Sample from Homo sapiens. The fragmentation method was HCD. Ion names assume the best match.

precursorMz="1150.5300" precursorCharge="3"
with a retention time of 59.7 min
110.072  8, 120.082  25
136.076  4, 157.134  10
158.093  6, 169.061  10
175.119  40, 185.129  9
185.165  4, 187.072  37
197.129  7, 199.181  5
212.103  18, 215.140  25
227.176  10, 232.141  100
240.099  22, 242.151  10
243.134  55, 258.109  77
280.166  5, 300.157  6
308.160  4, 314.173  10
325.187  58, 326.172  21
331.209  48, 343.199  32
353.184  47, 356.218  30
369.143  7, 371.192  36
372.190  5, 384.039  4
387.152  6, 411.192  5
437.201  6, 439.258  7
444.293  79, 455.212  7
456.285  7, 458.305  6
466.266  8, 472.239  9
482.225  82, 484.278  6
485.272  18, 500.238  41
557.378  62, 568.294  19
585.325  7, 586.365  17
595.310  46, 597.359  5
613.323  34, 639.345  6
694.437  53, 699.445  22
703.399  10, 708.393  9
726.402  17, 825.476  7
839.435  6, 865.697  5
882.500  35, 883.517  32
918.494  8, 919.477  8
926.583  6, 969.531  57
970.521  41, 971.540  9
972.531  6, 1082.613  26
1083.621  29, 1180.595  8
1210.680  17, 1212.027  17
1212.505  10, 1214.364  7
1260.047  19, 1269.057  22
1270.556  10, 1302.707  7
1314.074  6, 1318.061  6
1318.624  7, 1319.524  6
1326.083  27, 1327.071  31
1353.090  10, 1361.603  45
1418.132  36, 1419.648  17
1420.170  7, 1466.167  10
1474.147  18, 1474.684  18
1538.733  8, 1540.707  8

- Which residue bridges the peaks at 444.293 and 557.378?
  The spacing comes out at 113.085. That corresponds to leucine or isoleucine (L/I), residue mass 113.084.

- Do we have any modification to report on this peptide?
  Yes. What should be reported: carbamidomethylation on C10, oxidation on M13 and carbamidomethylation on C20.

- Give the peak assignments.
  y1 +R at 175.119, y2 +G at 232.141, y3 +V at 331.209, y4 +L at 444.293, y5 +L at 557.378, y6 +H at 694.437, y7 +M at 825.476, y8 +G at 882.500, y9 +S at 969.531, y9(2+) at 485.272, y10 +L at 1082.613, y11 +Q at 1210.680, b3 +GAL at 242.151, b4 +E at 371.192, b5 +L at 484.278, b6 +L at 597.359, y1-NH3 at 158.093, y25-H2O(2+) at 1418.132, b4-H2O at 353.184, b5-H2O at 466.266, a4 at 343.199, a5 at 456.285, int AAD at 258.109, int LAD at 300.157, int ALE at 314.173, int LEL at 356.218, immonium H at 110.072, immonium F at 120.082, y10 iso1 at 1083.621

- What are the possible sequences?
  GALELLADLC[Carbamidomethyl]ENM[Oxidation]DNAADFC[Carbamidomethyl]QLSGMHLLVGR
Certainty: 90%

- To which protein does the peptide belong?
  Hsp70-binding protein 1 (HSPBP1, Q9NZL4), residues 122 to 152.

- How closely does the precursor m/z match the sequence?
  Calc. m/z 1150.5367, error -5.9 ppm.

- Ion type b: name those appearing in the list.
  b3, b4, b5 and b6.

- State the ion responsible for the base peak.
  m/z 232.141, ion y2, the last 2 residues (GR), charge 1+.